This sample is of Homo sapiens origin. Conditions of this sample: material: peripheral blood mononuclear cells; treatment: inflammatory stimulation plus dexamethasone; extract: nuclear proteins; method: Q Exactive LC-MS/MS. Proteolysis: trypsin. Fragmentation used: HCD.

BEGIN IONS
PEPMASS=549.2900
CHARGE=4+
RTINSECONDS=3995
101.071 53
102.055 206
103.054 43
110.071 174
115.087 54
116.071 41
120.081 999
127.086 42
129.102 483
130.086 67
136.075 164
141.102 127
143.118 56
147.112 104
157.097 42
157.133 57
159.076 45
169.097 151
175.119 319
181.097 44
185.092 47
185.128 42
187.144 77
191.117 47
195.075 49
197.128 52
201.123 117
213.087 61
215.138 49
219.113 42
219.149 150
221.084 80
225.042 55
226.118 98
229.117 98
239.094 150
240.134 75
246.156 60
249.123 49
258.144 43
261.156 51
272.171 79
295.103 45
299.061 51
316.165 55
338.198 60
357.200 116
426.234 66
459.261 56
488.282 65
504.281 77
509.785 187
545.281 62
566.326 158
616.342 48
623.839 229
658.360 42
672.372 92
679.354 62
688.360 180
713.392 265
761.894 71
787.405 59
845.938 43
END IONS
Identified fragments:
| m/z | ion |
|---|---|
| 175.119 | y1 |
| 338.198 | y5++ |
| 459.261 | y7++ |
| 509.785 | y8++ |
| 566.326 | y9++ |
| 623.839 | y10++ |
| 688.360 | y11++ |
| 761.894 | y12++ |
| 845.938 | y14++ |
| 504.281 | b4 |
| 672.372 | b6 |
| 658.360 | y5-NH3 |
| 787.405 | y6-NH3 |
| 679.354 | y11-H2O++ |
| 219.149 | a2 |
| 141.102 | PA-CO internal |
| 169.097 | PA internal |
| 187.144 | IT-CO internal |
| 191.117 | AF-CO internal |
| 197.128 | IT-H2O internal |
| 201.123 | DI-CO internal |
| 215.138 | IT internal |
| 219.113 | AF internal |
| 229.117 | DI internal |
| 240.134 | KE-H2O internal |
| 258.144 | KE internal |
| 316.165 | PAF internal |
| 426.234 | KEPA internal |
| 102.055 | immonium E |
| 120.081 | immonium F |
Proposed peptide: FVKEPAFEDITLESERKR (90%)
Elemental formula: C98H156N26O31
Calculated mass: 2193.1430 Da
Precursor error: -5.5 ppm
Intensity explained: 58%
Backbone bonds with an ion: 9 of 17
Protein match: Pre-mRNA-processing factor 40 homolog A (PRPF40A, O75400)
Residues: 774-791
Species: Homo sapiens
Order not shown by the fragments: F1-E4, P5-A6, L12-E13, S14-K17